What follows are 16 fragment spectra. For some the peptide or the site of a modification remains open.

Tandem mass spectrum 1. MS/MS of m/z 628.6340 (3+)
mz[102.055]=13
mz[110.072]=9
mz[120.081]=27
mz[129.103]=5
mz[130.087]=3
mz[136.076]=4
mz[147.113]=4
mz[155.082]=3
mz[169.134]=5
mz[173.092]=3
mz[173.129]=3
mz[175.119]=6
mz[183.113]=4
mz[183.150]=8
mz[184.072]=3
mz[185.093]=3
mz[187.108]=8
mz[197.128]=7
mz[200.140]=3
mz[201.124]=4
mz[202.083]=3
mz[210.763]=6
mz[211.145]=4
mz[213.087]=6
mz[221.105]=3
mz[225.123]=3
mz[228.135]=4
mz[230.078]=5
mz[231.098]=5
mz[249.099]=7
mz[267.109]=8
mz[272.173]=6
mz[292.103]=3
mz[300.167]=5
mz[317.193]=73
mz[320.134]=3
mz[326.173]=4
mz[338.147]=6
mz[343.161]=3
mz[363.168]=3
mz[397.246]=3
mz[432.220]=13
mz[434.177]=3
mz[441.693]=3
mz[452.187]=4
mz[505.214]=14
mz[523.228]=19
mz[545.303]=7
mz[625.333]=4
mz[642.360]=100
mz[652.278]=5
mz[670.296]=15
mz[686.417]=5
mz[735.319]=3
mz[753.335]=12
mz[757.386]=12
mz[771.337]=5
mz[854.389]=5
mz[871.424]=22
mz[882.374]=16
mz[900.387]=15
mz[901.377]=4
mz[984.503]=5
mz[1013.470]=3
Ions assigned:
317.193  y2
432.220  y3
545.303  y4
642.360  y5
757.386  y6
871.424  y7
984.503  y8
267.109  b2
338.147  b3
452.187  b4
523.228  b5
670.296  b6
771.337  b7
900.387  b8
1013.470  b9
300.167  y2-NH3
625.333  y5-NH3
854.389  y7-NH3
249.099  b2-H2O
320.134  b3-H2O
434.177  b4-H2O
505.214  b5-H2O
652.278  b6-H2O
753.335  b7-H2O
882.374  b8-H2O
441.693  b8-H2O 2+
102.055  a1
183.150  internal-PI-CO
185.093  internal-DP-CO
200.140  internal-LN-CO
202.083  internal-ND-CO
211.145  internal-PI
213.087  internal-DP
228.135  internal-LN
230.078  internal-ND
231.098  internal-TE
326.173  internal-DPI
343.161  internal-LND
110.072  Imm-H
120.081  Imm-F
ID: EHANAFTELNDPIDQR[+14.0157]
How sure: 65%
Alternative assignments: none of these (prob. 35%)
Measured neutral mass: 1882.880 Da

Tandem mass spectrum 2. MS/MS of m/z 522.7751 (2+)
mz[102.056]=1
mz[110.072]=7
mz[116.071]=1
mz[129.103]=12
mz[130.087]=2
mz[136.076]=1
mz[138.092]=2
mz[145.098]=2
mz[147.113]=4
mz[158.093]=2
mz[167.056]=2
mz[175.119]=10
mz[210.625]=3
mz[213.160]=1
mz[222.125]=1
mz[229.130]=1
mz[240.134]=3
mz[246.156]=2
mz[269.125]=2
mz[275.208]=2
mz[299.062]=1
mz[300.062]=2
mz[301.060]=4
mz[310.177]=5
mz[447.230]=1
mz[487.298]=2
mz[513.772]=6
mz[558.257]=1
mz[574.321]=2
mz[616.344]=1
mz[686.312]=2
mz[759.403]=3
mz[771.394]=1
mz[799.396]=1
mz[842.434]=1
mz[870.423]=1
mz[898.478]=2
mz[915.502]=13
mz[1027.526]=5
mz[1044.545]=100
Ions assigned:
175.119  y1
246.156  y2
487.298  y4
616.344  y5
759.403  y6
915.502  y7
558.257  b4
686.312  b5
799.396  b6
870.423  b7
158.093  y1-NH3
229.130  y2-NH3
898.478  y7-NH3
269.125  b2-NH3
102.056  a1
842.434  a7
513.772  p-H2O 2+
1044.545  p
ID: ERE[+14.0157]EQIAR
How sure: 85%
Alternative assignments: none of these (prob. 15%)
Chemical formula: C42H73N15O16; Calculated monoisotopic mass: 1043.5360 Da; Bonds covered: 7 of 7; Species: Bacillus subtilis; Measured neutral mass: 1043.536 Da

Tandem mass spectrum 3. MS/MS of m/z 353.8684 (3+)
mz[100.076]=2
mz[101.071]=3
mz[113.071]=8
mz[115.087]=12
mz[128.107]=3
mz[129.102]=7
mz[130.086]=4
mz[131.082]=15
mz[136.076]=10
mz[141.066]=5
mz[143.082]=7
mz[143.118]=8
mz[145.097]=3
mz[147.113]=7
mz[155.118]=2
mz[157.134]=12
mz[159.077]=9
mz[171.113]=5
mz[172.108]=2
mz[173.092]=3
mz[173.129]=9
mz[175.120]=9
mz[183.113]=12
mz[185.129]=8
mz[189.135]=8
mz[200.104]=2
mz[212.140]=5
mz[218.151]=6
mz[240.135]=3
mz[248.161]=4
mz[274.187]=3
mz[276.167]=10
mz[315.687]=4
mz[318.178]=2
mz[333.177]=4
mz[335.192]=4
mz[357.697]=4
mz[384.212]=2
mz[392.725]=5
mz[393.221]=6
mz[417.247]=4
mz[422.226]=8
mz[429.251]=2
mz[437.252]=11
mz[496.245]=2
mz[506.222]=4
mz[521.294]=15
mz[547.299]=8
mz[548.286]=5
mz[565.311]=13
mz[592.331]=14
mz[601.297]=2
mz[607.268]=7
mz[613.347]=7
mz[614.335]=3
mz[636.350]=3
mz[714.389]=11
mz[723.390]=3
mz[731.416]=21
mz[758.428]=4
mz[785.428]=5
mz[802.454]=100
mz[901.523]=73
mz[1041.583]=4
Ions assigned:
175.120  y1
318.178  y2
417.247  y3
315.687  y5 2+
731.416  y6
802.454  y7
901.523  y8
159.077  b2
613.347  y5-NH3
714.389  y6-NH3
357.697  y6-NH3 2+
785.428  y7-NH3
392.725  y7-H2O 2+
393.221  y7-NH3 2+
141.066  b2-H2O
240.135  b3-H2O
131.082  a2
143.118  internal-VA-CO
145.097  internal-AT-CO
171.113  internal-VA
173.092  internal-AT
ID: GTVATGRVE[+14.0157]R
How sure: 50%
Alternative assignments: GTVATGRVER[+14.0157] (prob. 40%)
The peaks do not settle the modification site.
Species: Bacillus subtilis; Measured neutral mass: 1058.583 Da

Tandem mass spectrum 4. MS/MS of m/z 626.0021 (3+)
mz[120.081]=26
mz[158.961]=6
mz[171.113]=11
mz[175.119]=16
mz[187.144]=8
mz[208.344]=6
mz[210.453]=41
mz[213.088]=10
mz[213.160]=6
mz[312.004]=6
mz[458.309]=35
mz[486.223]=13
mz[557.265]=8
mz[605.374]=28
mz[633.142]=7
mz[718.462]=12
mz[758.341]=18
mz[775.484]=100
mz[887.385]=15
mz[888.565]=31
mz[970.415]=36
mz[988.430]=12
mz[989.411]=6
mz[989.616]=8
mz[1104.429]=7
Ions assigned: no assignments
ID: not identified
Measured neutral mass: 1874.984 Da

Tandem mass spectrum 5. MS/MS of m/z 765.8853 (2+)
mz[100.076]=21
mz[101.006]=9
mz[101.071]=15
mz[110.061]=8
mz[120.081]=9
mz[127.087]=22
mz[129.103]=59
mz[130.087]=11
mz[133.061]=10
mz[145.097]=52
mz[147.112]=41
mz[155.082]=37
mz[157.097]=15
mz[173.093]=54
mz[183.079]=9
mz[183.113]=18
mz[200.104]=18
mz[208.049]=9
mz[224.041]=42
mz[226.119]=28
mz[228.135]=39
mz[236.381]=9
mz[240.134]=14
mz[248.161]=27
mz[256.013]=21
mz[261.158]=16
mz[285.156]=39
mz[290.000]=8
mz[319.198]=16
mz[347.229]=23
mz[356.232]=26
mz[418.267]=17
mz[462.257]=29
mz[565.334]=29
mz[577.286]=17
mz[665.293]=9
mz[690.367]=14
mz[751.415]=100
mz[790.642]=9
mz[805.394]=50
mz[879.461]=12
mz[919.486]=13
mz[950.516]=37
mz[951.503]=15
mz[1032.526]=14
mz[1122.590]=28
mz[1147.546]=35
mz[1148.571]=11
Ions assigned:
147.112  y1
248.161  y2
319.198  y3
462.257  y4
577.286  y5
690.367  y6
805.394  y7
1032.526  y9
1147.546  y10
228.135  b3
285.156  b4
129.103  y1-H2O
130.087  y1-NH3
101.071  a2
ID: AGVGVDNIDIDE[+14.0157]ATK
How sure: 90%
Chemical formula: C64H107N17O26; Calculated monoisotopic mass: 1529.7573 Da; Bonds covered: 11 of 14; Species: Bacillus subtilis; Measured neutral mass: 1529.756 Da

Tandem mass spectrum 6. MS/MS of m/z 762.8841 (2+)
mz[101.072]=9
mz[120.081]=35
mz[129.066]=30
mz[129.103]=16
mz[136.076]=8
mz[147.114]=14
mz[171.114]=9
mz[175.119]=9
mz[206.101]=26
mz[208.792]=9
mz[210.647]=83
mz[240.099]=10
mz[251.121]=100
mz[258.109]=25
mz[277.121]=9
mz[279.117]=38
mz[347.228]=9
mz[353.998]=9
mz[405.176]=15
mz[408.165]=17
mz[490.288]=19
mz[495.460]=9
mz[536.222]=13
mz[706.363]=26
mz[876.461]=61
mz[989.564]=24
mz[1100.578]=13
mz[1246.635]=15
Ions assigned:
147.114  y1
347.228  y3
490.288  y4
706.363  y6
876.461  y8
989.564  y9
1246.635  y11
279.117  b2
408.165  b3
536.222  b4
129.103  y1-H2O
1100.578  y10-NH3
251.121  a2
171.114  internal-LG
240.099  internal-EQ-H2O
258.109  internal-EQ
277.121  internal-FE
405.176  internal-FEQ
101.072  Imm-Q
120.081  Imm-F
ID: MFEQLGITDE[+14.0157]SLK
How sure: 85%
Alternative assignments: none of these (prob. 15%)
Chemical formula: C67H109N15O23S; Calculated monoisotopic mass: 1523.7541 Da; Bonds covered: 8 of 12; Species: Bacillus subtilis; Measured neutral mass: 1523.754 Da

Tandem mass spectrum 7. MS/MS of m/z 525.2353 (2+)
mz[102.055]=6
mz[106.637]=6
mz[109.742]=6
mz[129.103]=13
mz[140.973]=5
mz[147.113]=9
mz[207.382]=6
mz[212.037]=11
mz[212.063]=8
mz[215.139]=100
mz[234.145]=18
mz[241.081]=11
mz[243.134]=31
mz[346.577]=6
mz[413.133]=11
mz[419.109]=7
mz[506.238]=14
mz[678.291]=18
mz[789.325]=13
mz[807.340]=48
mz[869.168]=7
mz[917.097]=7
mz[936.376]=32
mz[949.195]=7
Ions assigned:
147.113  y1
234.145  y2
506.238  y4
678.291  y6
807.340  y7
936.376  y8
243.134  b2
129.103  y1-H2O
789.325  y7-H2O
215.139  a2
102.055  Imm-E
ID: IEEGDE[+14.0157]ESK
How sure: 40%
Alternative assignments: IEEGDEE[+14.0157]SK (prob. 40%); none of these (prob. 20%)
The peaks do not settle the modification site.
Species: Bacillus subtilis; Measured neutral mass: 1048.456 Da

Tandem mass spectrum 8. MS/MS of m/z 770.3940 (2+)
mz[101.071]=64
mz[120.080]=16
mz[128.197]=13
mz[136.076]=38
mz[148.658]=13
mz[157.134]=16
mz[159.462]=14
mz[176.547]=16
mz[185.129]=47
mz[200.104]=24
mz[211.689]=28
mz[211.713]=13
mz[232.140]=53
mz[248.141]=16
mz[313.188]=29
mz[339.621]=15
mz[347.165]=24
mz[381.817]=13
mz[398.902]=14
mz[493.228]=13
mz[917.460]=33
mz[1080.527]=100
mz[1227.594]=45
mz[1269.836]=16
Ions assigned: no assignments
ID: unassigned
Measured neutral mass: 1538.773 Da

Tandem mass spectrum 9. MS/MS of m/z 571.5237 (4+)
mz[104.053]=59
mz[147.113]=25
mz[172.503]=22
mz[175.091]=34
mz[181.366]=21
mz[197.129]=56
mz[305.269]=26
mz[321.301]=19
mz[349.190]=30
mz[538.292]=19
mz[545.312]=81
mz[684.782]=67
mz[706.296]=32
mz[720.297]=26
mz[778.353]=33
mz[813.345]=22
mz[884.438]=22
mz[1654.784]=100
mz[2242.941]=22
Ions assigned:
147.113  y1
349.190  y3
545.312  y5
1654.784  y15
884.438  y16 2+
175.091  a2
197.129  internal-PV
104.053  Imm-M
ID: MADPTIVEEVMNAVSIPVMAK plus a calcium ion in place of two protons (+37.947 Da), site not determined
How sure: 40%
Alternative assignments: none of these (prob. 60%)
Measured neutral mass: 2282.066 Da

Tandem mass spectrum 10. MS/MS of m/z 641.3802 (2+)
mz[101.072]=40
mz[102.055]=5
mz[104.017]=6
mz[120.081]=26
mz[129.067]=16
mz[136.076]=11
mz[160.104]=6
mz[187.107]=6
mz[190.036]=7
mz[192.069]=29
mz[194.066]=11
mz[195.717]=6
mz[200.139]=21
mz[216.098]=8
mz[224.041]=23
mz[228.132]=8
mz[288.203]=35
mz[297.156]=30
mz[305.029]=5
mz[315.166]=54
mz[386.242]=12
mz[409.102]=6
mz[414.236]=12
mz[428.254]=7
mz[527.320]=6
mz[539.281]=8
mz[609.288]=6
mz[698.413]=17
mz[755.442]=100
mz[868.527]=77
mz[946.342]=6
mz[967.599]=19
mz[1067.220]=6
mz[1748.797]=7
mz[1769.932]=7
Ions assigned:
288.203  y2
698.413  y6
755.442  y7
868.527  y8
967.599  y9
187.107  b2
315.166  b3
414.236  b4
527.320  b5
297.156  b3-H2O
386.242  a4
200.139  internal-QV-CO
216.098  internal-SQ
228.132  internal-QV
428.254  internal-SQVL
101.072  Imm-Q
ID: VSQVLGPVVDVR[+14.0157]
How sure: 85%
Alternative assignments: none of these (prob. 15%)
Chemical formula: C57H100N16O17; Calculated monoisotopic mass: 1280.7452 Da; Bonds covered: 6 of 11; Species: Bacillus subtilis; Measured neutral mass: 1280.746 Da

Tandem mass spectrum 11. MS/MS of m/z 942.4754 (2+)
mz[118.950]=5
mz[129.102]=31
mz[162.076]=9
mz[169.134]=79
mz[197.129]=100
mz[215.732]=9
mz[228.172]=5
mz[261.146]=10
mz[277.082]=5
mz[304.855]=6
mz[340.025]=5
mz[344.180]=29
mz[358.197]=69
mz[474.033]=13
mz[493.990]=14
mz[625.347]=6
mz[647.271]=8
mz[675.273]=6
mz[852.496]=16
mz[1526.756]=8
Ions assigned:
162.076  y1
261.146  y2
358.197  y3
228.172  b2
852.496  b8
1526.756  b14
ID: VKPVSNVQPTDDM[+15.9949]VPVE[+14.0157]
How sure: 35%
Alternative assignments: none of these (prob. 65%)
Measured neutral mass: 1882.936 Da

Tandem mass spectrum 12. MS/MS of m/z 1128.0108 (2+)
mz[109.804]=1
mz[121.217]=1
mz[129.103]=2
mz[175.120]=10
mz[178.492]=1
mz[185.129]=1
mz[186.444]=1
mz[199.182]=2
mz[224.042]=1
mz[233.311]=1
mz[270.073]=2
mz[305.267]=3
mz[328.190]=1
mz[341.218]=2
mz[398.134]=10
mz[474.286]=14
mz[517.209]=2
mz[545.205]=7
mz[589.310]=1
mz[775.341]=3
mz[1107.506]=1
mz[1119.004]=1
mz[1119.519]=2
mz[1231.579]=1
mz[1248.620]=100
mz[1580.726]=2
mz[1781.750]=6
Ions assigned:
175.120  y1
474.286  y3
589.310  y4
1248.620  y9
270.073  b3
398.134  b4
545.205  b5
1781.750  b15
1231.579  y9-NH3
1580.726  y12-NH3
517.209  a5
1119.004  p-H2O 2+
1119.519  p-NH3 2+
775.341  internal-PNYRED
ID: DN[-17.0265]GQFISFDPNYREDLWR
How sure: 35%
Alternative assignments: none of these (prob. 65%)
Measured neutral mass: 2254.007 Da

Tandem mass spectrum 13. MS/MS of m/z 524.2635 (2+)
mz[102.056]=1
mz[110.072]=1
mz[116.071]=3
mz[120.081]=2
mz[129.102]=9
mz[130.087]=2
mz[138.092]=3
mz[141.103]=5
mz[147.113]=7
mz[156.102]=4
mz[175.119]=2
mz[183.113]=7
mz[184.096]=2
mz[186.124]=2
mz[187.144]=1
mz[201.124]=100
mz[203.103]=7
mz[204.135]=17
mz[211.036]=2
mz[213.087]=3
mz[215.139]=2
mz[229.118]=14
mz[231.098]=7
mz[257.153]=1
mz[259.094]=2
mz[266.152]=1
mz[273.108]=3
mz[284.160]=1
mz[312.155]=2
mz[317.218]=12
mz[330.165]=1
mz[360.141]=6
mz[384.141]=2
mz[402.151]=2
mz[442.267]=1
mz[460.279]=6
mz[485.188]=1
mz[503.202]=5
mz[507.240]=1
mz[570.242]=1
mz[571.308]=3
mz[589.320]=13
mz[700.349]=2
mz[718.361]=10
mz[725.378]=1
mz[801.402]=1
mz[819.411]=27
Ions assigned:
147.113  y1
204.135  y2
317.218  y3
460.279  y4
589.320  y5
718.361  y6
819.411  y7
229.118  b2
330.165  b3
129.102  y1-H2O
130.087  y1-NH3
186.124  y2-H2O
442.267  y4-H2O
571.308  y5-H2O
700.349  y6-H2O
801.402  y7-H2O
312.155  b3-H2O
570.242  b5-H2O
201.124  a2
187.144  internal-LT-CO
203.103  internal-TE-CO
213.087  internal-TE-H2O
215.139  internal-LT
231.098  internal-TE
259.094  internal-EE
273.108  internal-EE[+14.0157]
360.141  internal-TEE
384.141  internal-EEE[+14.0157]-H2O
402.151  internal-EEE[+14.0157]
503.202  internal-TEEE[+14.0157]
102.056  Imm-E
ID: DLTEEE[+14.0157]LGK
How sure: 90%
Chemical formula: C44H74N10O19; Calculated monoisotopic mass: 1046.5132 Da; Bonds covered: 7 of 8; Species: Bacillus subtilis; Measured neutral mass: 1046.512 Da

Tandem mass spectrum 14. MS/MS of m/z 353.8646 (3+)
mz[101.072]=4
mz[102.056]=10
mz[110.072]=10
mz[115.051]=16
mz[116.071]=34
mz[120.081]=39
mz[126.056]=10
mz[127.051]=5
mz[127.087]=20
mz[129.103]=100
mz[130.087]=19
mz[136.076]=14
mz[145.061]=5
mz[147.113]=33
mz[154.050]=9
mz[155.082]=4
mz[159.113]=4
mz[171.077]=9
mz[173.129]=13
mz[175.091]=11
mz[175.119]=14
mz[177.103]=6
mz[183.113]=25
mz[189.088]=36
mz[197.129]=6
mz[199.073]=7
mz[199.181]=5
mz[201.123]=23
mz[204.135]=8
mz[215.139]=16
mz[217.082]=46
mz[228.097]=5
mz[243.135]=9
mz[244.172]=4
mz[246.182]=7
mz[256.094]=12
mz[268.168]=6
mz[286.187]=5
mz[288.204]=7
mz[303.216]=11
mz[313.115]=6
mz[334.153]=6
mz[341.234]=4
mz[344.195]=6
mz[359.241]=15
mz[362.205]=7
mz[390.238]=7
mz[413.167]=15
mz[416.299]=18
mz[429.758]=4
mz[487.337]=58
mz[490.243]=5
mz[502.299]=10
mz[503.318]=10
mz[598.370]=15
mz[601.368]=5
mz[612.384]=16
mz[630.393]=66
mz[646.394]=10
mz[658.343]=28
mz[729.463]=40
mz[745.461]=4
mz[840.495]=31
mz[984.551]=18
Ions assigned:
147.113  y1
303.216  y2
416.299  y3
487.337  y4
244.172  y4 2+
630.393  y5
729.463  y6
429.758  y7 2+
115.051  b2
129.103  y1-H2O
130.087  y1-NH3
286.187  y2-NH3
612.384  y5-H2O
840.495  y7-H2O
984.551  y9-H2O
313.115  b4-H2O
102.056  Imm-E
ID: GGSEVE[+14.0157]ALRK
How sure: 90%
Chemical formula: C44H78N14O16; Calculated monoisotopic mass: 1058.5720 Da; Bonds covered: 8 of 9; Species: Bacillus subtilis; Measured neutral mass: 1058.572 Da

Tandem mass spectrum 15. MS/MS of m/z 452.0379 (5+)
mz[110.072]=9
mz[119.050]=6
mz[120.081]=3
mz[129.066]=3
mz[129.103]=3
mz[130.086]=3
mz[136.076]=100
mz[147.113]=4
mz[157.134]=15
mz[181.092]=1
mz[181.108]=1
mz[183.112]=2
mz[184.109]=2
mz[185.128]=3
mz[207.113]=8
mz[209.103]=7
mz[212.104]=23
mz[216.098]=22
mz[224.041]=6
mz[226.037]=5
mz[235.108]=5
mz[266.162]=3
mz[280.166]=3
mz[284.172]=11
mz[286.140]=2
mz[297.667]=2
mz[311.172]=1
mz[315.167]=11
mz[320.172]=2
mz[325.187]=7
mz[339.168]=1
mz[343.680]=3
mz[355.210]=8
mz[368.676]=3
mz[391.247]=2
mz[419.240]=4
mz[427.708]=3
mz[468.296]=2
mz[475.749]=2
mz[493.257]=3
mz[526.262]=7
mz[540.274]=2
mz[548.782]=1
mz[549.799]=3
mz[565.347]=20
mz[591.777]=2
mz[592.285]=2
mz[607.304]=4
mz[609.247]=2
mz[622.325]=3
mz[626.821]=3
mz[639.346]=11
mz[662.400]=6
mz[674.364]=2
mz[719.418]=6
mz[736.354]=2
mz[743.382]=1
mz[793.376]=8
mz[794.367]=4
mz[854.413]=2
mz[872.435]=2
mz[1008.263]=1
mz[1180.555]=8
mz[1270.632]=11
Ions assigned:
147.113  y1
284.172  y2
355.210  y3
468.296  y4
565.347  y5
662.400  y6
719.418  y7
493.257  y9 2+
549.799  y10 2+
1270.632  y12
216.098  b2
315.167  b3
526.262  b5
639.346  b6
129.103  y1-H2O
130.086  y1-NH3
266.162  y2-H2O
854.413  y8-H2O
427.708  y8-H2O 2+
626.821  y12-H2O 2+
622.325  b6-NH3
157.134  internal-AI-CO
181.108  internal-AH-CO
184.109  internal-PN-CO
185.128  internal-AI
207.113  internal-YA-CO
209.103  internal-AH
212.104  internal-PN
235.108  internal-YA
286.140  internal-IGD
311.172  internal-NVP
325.187  internal-PNI
419.240  internal-PLAH
110.072  Imm-H
136.076  Imm-Y
ID: TNVPNIYAIGDIIEGPPLAHK and an aluminium ion in place of three protons (+23.958 Da), position not fixed by the fragments
How sure: 90%
Species: Bacillus subtilis; Measured neutral mass: 2255.153 Da

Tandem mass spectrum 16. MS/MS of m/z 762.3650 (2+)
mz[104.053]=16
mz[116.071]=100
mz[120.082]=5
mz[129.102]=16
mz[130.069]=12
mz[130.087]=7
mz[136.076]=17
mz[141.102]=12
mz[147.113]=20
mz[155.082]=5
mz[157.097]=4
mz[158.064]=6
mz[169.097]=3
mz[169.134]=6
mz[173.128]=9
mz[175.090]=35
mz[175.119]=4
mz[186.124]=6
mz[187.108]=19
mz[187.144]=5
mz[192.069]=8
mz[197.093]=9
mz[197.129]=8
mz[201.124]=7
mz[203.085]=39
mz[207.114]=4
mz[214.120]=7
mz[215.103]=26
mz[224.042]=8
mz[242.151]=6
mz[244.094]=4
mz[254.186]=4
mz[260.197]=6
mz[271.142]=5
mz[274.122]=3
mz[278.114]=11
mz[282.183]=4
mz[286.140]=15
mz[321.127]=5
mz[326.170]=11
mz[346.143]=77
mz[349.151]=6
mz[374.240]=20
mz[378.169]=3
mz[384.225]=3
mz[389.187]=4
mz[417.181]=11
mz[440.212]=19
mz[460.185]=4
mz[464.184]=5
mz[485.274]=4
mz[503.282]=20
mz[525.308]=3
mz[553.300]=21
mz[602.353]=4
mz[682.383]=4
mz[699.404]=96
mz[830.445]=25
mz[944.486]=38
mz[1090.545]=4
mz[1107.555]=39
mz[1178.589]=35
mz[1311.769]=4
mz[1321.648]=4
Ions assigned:
147.113  y1
260.197  y2
374.240  y3
503.282  y4
602.353  y5
699.404  y6
830.445  y7
944.486  y8
1107.555  y9
1178.589  y10
1321.648  y11
203.085  b2
346.143  b3
417.181  b4
129.102  y1-H2O
130.087  y1-NH3
485.274  y4-H2O
682.383  y6-NH3
175.090  a2
389.187  a4
169.134  internal-PV-CO
187.108  internal-AE[+14.0157]-CO
197.093  internal-AE[+14.0157]-H2O
197.129  internal-PV
215.103  internal-AE[+14.0157]
244.094  internal-EN
278.114  internal-YN
286.140  internal-AE[+14.0157]A
326.170  internal-PVE
349.151  internal-AYN
378.169  internal-E[+14.0157]AY
440.212  internal-PVEN
553.300  internal-PVENI
104.053  Imm-M
136.076  Imm-Y
ID: MAE[+14.0157]AYNMPVENIK
How sure: 90%
Chemical formula: C66H106N16O21S2; Calculated monoisotopic mass: 1522.7160 Da; Bonds covered: 11 of 12; Species: Bacillus subtilis; Measured neutral mass: 1522.715 Da

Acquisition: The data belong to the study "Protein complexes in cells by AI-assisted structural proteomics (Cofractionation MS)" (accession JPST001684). Source organism: Bacillus subtilis subsp. subtilis str. 168. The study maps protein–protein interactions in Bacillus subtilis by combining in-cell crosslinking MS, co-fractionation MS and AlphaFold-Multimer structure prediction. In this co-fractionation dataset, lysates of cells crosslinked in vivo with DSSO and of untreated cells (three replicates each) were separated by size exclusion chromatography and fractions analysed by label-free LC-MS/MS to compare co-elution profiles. Enzyme: trypsin. Spectra from Q Exactive.